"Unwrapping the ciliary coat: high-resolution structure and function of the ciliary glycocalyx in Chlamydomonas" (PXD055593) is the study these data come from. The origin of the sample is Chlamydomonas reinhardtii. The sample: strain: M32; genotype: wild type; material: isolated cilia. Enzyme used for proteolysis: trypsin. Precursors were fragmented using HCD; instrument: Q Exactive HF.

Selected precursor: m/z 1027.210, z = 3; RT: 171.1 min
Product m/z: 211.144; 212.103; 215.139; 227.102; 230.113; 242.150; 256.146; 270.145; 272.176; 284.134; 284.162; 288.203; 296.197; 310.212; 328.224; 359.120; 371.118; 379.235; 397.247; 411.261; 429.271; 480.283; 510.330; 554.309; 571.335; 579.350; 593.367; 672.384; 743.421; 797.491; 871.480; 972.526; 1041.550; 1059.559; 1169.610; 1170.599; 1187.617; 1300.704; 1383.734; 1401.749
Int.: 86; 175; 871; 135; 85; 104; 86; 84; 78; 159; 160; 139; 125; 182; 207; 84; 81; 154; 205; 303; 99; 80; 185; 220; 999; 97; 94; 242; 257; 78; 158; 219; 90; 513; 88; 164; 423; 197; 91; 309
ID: TLLTVSLGTAYADGDTVTLQSTQATPWLR
Est. probability: 90%
Chemical formula: C136H219N35O46; Calculated monoisotopic mass: 3078.5873 Da; Intensity explained: 80%; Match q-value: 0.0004; Order not shown by the fragments: T1-L2, V5-V17, P26-W27, L28-R29
Marked peaks: [(571.335, "y4"), (215.139, "b2"), (1059.559, "y9"), (1187.617, "y10"), (1401.749, "y12"), (411.261, "b4-H2O"), (743.421, "y6"), (672.384, "y5"), (554.309, "y4-NH3"), (972.526, "y8"), (328.224, "b3"), (1300.704, "y11"), (510.330, "b5-H2O"), (310.212, "b3-H2O"), (212.103, "TQ-H2O internal"), (1170.599, "y10-NH3"), (871.480, "y7"), (288.203, "y2"), (242.150, "LQ internal"), (429.271, "b4"), (1383.734, "y12-H2O"), (1041.550, "y9-H2O"), (1169.610, "y10-H2O"), (230.113, "TQ internal"), (270.145, "ATP internal"), (359.120, "ADGD internal")]